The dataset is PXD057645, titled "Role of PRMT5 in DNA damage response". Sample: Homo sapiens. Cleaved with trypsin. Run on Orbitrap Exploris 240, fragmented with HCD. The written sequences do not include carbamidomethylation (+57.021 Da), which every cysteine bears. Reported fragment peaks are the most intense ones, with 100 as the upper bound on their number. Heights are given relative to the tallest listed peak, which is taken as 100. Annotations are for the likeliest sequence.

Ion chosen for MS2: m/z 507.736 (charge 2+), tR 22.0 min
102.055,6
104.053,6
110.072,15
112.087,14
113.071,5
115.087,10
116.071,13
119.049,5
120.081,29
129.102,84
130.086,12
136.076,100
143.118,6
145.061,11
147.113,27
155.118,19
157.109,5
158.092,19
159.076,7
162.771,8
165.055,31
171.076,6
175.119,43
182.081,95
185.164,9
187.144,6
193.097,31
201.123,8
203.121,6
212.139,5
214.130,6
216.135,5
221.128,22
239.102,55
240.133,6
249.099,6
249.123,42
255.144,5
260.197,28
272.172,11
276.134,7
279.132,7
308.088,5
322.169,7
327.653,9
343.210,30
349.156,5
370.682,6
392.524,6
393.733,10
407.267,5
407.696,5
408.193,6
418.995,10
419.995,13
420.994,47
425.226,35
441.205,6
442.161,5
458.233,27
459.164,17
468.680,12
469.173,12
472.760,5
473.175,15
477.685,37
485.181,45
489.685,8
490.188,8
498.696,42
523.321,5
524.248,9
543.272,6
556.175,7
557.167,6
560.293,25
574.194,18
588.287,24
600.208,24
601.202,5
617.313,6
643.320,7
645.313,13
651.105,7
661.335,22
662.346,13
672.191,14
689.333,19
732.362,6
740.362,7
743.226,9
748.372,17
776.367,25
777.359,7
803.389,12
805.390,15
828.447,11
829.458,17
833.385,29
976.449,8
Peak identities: {"y1": 182.08, "y2": 239.10, "b2": 214.13, "b4": 425.23, "b5": 588.29, "b6": 689.33, "b7": 776.37, "b8": 833.39, "b4-NH3": 408.19, "a5": 560.29, "a7": 748.37, "a8": 805.39, "immonium R-NH3": 112.09, "immonium Y": 136.08}
Ranked matches:
* RGPNYTSGY [99%]
Mods: none; Formula: C44H63N13O15; Calculated monoisotopic mass: 1013.4567 Da; Peptide ends: one end was not made by the enzyme; Stretches of unproven order: R1-G2, P3-N4